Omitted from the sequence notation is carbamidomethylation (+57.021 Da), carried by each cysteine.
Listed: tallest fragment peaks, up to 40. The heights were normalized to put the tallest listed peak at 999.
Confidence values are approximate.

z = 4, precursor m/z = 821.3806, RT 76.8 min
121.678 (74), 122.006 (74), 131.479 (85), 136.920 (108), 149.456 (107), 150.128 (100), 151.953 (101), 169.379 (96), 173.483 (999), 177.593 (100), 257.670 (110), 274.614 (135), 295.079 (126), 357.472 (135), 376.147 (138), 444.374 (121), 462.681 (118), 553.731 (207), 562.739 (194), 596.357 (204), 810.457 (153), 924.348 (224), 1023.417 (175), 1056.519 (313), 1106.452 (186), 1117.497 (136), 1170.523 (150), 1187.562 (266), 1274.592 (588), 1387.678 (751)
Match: M[+15.9949]M[+15.9949]VDKDGDVTVTNDGATILSMMDVDHQIAK, 0.90
Chemical formula: C134H224N36O51S4 | Calculated mass: 3281.4924 Da | Explained intensity: 56% | Bonds covered: 10 of 29 | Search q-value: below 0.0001 | Protein match: T-complex protein 1 subunit epsilon (CCT5, P48643) | Protein's organism: Homo sapiens
Matched peaks:
m/z 295.079: b2
m/z 462.681: b8^2
m/z 553.731: b10-H2O^2
m/z 562.739: b10^2
m/z 596.357: y5
m/z 810.457: y7
m/z 924.348: b8
m/z 1023.417: b9
m/z 1056.519: y9
m/z 1106.452: b10-H2O
m/z 1187.562: y10
m/z 1274.592: y11
m/z 1387.678: y12

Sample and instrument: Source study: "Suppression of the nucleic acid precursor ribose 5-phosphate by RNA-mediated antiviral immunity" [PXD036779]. The sample originates from Homo sapiens. Recorded for this sample: strain: HEK293 (PKR suppressed); material: cells; time: 48 h after transfection; extract: GFP-Trap pull-down, tryptic digest. Protein cleavage by trypsin. Spectra from Orbitrap Fusion.